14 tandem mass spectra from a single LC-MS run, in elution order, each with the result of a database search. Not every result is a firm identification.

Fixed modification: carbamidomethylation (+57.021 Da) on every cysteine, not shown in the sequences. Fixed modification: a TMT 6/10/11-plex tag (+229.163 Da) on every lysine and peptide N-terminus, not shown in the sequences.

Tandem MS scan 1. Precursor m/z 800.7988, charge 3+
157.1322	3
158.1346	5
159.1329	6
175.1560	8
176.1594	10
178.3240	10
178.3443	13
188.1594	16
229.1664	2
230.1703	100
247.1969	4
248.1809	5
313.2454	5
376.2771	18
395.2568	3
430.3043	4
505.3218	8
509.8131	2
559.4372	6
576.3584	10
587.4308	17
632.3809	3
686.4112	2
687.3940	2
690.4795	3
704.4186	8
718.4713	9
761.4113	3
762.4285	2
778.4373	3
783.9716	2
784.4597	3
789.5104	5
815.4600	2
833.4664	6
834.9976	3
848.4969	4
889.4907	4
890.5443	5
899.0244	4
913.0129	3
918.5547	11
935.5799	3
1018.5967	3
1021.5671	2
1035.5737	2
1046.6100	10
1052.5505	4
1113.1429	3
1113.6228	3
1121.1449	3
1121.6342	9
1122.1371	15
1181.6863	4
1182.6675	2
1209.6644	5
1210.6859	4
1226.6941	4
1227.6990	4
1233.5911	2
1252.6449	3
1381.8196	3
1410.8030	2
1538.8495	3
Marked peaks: 376.2771 [y1], 505.3218 [y2], 576.3584 [y3], 704.4186 [y4], 833.4664 [y5], 587.4308 [b1], 718.4713 [b2], 789.5104 [b3], 395.2568 [b3^2], 918.5547 [b4], 1046.6100 [b5], 1209.6644 [b6], 783.9716 [b7^2], 848.4969 [b8^2], 686.4112 [y4-H2O], 687.3940 [y4-NH3], 559.4372 [a1], 690.4795 [a2], 1181.6863 [a6], 778.4373 [internal EQYK], 230.1703 [cleaved tag]
Top candidate: KMAEQYKEQAEK selected as M+1, probability 99%
Calculated monoisotopic mass: 2398.3702 Da
Bond coverage: 11 of 11
Species: Homo sapiens

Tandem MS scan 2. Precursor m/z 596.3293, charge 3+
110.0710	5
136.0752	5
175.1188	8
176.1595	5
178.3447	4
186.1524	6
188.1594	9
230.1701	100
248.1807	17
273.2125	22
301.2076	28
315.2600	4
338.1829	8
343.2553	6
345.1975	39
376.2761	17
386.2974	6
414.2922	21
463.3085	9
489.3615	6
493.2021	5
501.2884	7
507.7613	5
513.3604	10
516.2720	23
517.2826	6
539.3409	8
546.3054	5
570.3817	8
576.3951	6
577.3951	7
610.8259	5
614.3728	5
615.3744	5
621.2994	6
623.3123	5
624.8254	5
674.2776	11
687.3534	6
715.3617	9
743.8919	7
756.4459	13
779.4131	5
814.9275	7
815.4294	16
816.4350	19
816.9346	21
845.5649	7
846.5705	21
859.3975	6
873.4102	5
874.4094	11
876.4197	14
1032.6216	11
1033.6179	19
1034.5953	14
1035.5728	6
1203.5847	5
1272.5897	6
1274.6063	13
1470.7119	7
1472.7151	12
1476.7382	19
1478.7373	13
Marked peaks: -
Top candidate: unidentified

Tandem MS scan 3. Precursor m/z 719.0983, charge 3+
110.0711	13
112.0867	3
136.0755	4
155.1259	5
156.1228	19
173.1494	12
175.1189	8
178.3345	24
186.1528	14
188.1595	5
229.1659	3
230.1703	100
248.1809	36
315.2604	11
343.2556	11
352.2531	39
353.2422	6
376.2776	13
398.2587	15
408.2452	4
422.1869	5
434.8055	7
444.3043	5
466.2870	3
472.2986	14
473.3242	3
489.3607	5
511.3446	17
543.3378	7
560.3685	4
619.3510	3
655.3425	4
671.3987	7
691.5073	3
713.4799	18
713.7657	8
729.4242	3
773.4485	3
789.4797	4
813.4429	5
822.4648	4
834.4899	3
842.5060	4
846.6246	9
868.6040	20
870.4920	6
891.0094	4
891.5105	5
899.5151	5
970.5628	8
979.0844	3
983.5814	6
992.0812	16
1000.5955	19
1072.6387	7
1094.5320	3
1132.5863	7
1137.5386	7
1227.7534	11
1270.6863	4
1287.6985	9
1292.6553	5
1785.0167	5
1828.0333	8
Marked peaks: 376.2776 [y1], 846.6246 [y3], 1227.7534 [y6], 842.5060 [y10^2], 343.2556 [b1], 472.2986 [b2], 543.3378 [b3], 671.3987 [b4], 655.3425 [b9^2], 1292.6553 [b9-NH3], 315.2604 [a1], 444.3043 [a2], 112.0867 [R-NH3 immonium], 230.1703 [cleaved tag]
Top candidate: LEAQTRPFDLKK, carrying a sodium ion in place of a proton (+21.982 Da) at an undetermined site, probability 90%
Species: Homo sapiens

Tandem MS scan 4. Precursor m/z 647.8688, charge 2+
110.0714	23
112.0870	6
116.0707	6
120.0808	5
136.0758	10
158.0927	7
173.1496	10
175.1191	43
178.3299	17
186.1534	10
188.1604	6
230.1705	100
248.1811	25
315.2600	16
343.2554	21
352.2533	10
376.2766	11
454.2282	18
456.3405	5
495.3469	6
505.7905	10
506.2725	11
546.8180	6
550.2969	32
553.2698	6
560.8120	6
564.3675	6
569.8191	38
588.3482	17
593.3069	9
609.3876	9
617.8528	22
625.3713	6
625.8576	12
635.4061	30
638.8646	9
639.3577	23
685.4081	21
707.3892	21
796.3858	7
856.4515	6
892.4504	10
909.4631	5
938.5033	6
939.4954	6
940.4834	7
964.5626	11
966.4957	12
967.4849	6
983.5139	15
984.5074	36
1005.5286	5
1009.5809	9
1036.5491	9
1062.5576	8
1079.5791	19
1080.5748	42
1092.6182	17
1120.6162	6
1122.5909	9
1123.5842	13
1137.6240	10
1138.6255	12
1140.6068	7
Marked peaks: 175.1191 [y1], 588.3482 [y5], 343.2554 [b1], 456.3405 [b2], 707.3892 [b4], 1120.6162 [b8], 158.0927 [y1-NH3], 315.2600 [a1], 1092.6182 [a8], 638.8646 [p-H2O^2], 639.3577 [p-NH3^2], 112.0870 [R-NH3 immonium], 230.1705 [cleaved tag]
Top candidate: LINDLTAQR with a sodium ion in place of a proton (+21.982 Da) (unlocalised), probability 90%

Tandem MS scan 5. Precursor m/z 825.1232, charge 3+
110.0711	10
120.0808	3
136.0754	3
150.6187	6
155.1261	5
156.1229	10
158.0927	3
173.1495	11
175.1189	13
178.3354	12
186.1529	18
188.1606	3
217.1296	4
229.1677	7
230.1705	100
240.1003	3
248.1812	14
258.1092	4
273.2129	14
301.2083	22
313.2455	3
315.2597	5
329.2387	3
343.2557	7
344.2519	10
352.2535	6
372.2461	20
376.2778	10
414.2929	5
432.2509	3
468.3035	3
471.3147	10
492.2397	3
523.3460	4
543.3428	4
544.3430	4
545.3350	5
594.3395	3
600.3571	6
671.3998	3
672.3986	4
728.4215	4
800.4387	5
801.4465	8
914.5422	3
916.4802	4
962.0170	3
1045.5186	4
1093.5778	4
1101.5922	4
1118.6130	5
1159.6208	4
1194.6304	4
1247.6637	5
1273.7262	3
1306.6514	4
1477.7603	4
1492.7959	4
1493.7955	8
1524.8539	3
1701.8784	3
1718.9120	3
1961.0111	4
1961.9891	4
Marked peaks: 376.2778 [y1], 523.3460 [y2], 301.2083 [b1], 372.2461 [b2], 471.3147 [b3], 600.3571 [b4], 728.4215 [b5], 1093.5778 [b8], 273.2129 [a1], 344.2519 [a2], 120.0808 [F immonium], 230.1705 [cleaved tag]
Top candidate: AAVEQLTEEQKNEFK plus a sodium ion in place of a proton (+21.982 Da), site not determined, probability 90%
Species: Homo sapiens

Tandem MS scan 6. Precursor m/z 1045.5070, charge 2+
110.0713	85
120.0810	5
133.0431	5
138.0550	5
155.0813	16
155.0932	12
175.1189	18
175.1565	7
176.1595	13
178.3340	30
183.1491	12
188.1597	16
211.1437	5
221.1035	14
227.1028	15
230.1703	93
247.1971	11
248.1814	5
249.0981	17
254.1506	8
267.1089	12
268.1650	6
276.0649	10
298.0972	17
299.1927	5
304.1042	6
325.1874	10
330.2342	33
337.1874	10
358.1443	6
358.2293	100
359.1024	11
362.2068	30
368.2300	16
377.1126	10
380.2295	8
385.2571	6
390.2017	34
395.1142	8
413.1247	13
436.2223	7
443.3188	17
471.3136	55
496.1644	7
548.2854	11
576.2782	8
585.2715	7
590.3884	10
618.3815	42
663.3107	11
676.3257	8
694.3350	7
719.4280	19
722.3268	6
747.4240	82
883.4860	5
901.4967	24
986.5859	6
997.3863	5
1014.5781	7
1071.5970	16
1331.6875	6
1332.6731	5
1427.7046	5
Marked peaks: -
Top candidate: unidentified

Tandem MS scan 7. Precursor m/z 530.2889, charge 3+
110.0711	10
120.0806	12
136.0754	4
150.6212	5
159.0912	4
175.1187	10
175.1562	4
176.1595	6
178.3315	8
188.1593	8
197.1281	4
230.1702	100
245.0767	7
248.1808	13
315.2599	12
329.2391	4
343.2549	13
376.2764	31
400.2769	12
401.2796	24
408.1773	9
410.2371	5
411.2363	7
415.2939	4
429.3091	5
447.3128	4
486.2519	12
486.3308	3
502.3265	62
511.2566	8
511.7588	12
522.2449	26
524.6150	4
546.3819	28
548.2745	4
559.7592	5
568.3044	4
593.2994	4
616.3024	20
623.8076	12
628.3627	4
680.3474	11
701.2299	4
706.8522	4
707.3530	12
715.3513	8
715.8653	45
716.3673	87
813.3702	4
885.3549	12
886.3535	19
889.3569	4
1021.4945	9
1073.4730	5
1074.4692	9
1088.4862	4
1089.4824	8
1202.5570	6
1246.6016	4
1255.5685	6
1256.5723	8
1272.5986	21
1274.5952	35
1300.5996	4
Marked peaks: 376.2764 [y1], 546.3819 [y3], 1246.6016 [y9], 623.8076 [y9^2], 343.2549 [b1], 400.2769 [b2], 628.3627 [b4], 315.2599 [a1], 524.6150 [p-NH3^3], 120.0806 [F immonium], 230.1702 [cleaved tag]
Top candidate: IGNNFMDGLK, carrying a sodium ion in place of a proton (+21.982 Da) at an undetermined site, probability 90%
Species: Homo sapiens

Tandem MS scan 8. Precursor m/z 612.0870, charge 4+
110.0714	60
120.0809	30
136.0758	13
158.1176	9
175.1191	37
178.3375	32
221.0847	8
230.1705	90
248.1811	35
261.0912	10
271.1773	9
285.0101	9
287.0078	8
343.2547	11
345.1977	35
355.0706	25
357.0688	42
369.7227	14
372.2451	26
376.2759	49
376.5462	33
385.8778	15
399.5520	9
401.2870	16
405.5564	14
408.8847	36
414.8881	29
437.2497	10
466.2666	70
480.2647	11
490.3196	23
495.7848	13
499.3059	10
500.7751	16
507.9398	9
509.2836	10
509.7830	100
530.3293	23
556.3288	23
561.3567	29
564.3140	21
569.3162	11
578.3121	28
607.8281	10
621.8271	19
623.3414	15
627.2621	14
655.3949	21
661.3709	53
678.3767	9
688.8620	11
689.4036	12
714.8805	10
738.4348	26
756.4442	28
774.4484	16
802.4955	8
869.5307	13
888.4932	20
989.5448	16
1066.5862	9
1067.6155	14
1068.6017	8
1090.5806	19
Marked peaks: 175.1191 [y1], 401.2870 [y3], 530.3293 [y4], 661.3709 [y5], 774.4484 [y6], 888.4932 [y7], 989.5448 [y8], 345.1977 [b1], 466.2666 [b4^2], 509.7830 [b5^2], 578.3121 [b6^2], 385.8778 [b6^3], 621.8271 [b7^2], 414.8881 [b7^3], 678.3767 [b8^2], 271.1773 [y2-NH3], 756.4442 [y6-H2O], 500.7751 [b5-H2O^2], 607.8281 [p-NH3^4], 261.0912 [internal ME], 110.0714 [H immonium], 230.1705 [cleaved tag]
Top candidate: N(+0.98)NKDSHSLTTNIMEILR, probability 90% / NN(+0.98)KDSHSLTTNIMEILR, probability 5%
Calculated monoisotopic mass: 2444.3099 Da
Bond coverage: 13 of 16
Species: Homo sapiens

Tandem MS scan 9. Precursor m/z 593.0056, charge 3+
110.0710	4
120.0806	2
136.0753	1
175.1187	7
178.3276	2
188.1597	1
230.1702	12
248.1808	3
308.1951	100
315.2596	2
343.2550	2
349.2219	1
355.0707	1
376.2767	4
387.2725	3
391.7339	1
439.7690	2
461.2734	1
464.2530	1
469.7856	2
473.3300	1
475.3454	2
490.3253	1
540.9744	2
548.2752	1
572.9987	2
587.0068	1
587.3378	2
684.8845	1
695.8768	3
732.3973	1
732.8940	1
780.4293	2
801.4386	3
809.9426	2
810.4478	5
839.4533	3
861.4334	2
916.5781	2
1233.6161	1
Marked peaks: 175.1187 [y1], 387.2725 [y3], 916.5781 [y6], 343.2550 [b1], 490.3253 [b2], 861.4334 [b5], 695.8768 [b8^2], 315.2596 [a1], 587.0068 [p-H2O^3], 587.3378 [p-NH3^3], 120.0806 [F immonium], 230.1702 [cleaved tag]
Top candidate: IFSFDGKDVLR, carrying a sodium ion in place of a proton (+21.982 Da) at an undetermined site, probability 40% / anything else, probability 60%

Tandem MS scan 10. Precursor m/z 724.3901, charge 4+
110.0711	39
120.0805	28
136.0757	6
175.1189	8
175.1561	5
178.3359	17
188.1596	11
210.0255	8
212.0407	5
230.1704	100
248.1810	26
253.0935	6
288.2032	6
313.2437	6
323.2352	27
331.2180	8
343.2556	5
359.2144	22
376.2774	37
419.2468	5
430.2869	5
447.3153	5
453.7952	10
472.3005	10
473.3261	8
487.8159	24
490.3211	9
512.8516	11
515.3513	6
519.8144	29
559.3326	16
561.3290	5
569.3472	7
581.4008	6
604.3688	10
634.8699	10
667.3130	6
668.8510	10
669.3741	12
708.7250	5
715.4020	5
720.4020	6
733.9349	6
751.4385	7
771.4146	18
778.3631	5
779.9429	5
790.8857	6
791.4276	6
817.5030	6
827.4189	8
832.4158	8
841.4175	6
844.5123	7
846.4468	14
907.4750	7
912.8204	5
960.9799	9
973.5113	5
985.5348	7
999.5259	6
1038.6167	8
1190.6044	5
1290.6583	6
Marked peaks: 376.2774 [y1], 323.2352 [y3^2], 487.8159 [y6^2], 779.9429 [y11^2], 708.7250 [y16^3], 359.2144 [b1], 472.3005 [b2], 559.3326 [b3], 771.4146 [b5], 973.5113 [b7], 515.3513 [y2-NH3], 844.5123 [y5-NH3], 331.2180 [a1], 230.1704 [cleaved tag]
Top candidate: EISPDTTLLDLQNNDISELRK and a sodium ion in place of a proton (+21.982 Da), position not fixed by the fragments, probability 40% / anything else, probability 60%

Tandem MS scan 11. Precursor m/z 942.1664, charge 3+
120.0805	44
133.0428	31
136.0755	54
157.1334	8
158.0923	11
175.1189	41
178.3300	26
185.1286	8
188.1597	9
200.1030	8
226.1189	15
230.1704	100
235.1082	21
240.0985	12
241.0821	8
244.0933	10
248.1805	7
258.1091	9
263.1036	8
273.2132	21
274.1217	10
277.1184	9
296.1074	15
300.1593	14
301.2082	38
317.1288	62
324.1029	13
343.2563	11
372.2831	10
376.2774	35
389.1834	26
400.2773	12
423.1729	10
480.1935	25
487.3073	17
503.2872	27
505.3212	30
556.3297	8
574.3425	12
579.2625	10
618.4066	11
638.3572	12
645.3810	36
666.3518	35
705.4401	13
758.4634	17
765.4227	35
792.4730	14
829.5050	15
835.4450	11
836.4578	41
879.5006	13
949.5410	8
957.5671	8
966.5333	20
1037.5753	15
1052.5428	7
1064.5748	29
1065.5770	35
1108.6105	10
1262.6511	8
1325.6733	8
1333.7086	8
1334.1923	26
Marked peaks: 175.1189 [y1], 835.4450 [y8], 1262.6511 [y25^2], 301.2082 [b1], 400.2773 [b2], 487.3073 [b3], 574.3425 [b4], 645.3810 [b5], 758.4634 [b6], 829.5050 [b7], 957.5671 [b8], 158.0923 [y1-NH3], 556.3297 [b4-H2O], 273.2132 [a1], 372.2831 [a2], 136.0755 [Y immonium], 230.1704 [cleaved tag]
Top candidate: AVSSAIAQLLGEVAQGNENYAGIAAR with a sodium ion in place of a proton (+21.982 Da) (unlocalised), probability 40% / anything else, probability 60%

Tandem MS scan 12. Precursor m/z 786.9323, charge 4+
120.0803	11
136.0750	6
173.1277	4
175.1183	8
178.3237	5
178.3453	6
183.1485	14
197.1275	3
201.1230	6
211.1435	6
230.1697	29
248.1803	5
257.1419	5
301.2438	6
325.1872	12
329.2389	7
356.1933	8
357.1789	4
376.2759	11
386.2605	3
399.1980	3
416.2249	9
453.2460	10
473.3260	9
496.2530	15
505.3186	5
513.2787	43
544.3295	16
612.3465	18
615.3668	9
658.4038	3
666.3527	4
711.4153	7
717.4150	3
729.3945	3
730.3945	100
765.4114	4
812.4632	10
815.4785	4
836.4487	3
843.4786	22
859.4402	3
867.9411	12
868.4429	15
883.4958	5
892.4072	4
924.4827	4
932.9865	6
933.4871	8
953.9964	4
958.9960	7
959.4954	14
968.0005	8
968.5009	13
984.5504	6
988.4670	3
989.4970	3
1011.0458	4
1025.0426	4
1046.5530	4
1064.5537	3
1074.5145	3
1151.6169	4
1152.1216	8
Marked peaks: 175.1183 [y1], 416.2249 [y4], 513.2787 [y5], 257.1419 [y5^2], 612.3465 [y6], 711.4153 [y7], 812.4632 [y8], 883.4958 [y9], 984.5504 [y10], 932.9865 [y18^2], 1046.5530 [y20^2], 1151.6169 [y22^2], 329.2389 [b1], 386.2605 [b2], 544.3295 [b4], 615.3668 [b5], 730.3945 [b6], 843.4786 [b7], 399.1980 [y4-NH3], 496.2530 [y5-NH3], 301.2438 [a1], 815.4785 [a7], 173.1277 [internal IS-CO], 183.1485 [internal IP-CO], 197.1275 [internal VP], 201.1230 [internal IS], 211.1435 [internal IP], 325.1872 [internal PIN], 230.1697 [cleaved tag], 933.4871 [y18^2+i], 1152.1216 [y22^2+i]
Top candidate: VGSAADIPINISETDLSLLTATVVPPSGR + a sodium ion in place of a proton (+21.982 Da) (site open), probability 90%
Species: Homo sapiens

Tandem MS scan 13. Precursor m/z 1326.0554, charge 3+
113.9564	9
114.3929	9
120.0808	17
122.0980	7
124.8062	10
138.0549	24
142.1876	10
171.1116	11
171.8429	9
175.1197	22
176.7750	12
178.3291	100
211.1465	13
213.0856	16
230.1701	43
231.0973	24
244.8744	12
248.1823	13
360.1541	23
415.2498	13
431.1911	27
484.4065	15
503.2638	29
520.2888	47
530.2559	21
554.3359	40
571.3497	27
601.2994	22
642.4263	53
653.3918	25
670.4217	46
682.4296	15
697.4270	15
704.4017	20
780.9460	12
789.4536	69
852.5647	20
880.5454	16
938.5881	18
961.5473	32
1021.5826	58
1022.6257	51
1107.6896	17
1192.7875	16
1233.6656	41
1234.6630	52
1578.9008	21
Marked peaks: 175.1197 [y1], 520.2888 [y4], 704.4017 [y6], 1021.5826 [y9], 1233.6656 [y11], 571.3497 [b4], 670.4217 [b5], 880.5454 [b7], 1107.6896 [b10], 789.4536 [b15^2], 503.2638 [y4-NH3], 653.3918 [b5-NH3], 780.9460 [b15-NH3^2], 642.4263 [a5], 852.5647 [a7], 360.1541 [internal PDF], 431.1911 [internal PDFA], 601.2994 [internal PDFAVA], 120.0808 [F immonium], 230.1701 [cleaved tag], 1234.6630 [y11+i]
Top candidate: RGGAVPIGIGIGNADITEMQTISFIPDFAVAIPTFR selected as M+2, probability 90%
Calculated monoisotopic mass: 3973.1338 Da
Bond coverage: 10 of 35
Species: Homo sapiens

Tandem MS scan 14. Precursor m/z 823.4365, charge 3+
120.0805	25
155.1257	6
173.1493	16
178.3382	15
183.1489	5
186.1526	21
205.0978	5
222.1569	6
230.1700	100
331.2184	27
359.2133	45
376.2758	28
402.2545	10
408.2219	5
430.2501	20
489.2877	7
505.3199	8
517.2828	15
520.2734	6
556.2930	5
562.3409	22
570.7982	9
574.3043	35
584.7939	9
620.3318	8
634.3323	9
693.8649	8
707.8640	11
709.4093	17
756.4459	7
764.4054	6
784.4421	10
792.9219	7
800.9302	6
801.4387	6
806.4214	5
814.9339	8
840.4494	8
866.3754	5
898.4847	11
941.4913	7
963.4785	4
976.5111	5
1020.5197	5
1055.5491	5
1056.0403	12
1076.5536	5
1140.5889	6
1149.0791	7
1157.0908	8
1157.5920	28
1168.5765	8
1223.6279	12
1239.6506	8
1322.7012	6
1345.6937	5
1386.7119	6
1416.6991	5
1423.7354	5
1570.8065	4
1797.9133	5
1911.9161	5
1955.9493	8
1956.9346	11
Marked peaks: -
Top candidate: none found

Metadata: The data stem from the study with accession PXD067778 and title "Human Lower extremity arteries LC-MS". Derived from Homo sapiens. Experimental condition: material: lower extremity artery. The protease used was trypsin. Fragmentation by HCD; spectra measured on TripleTOF 5600.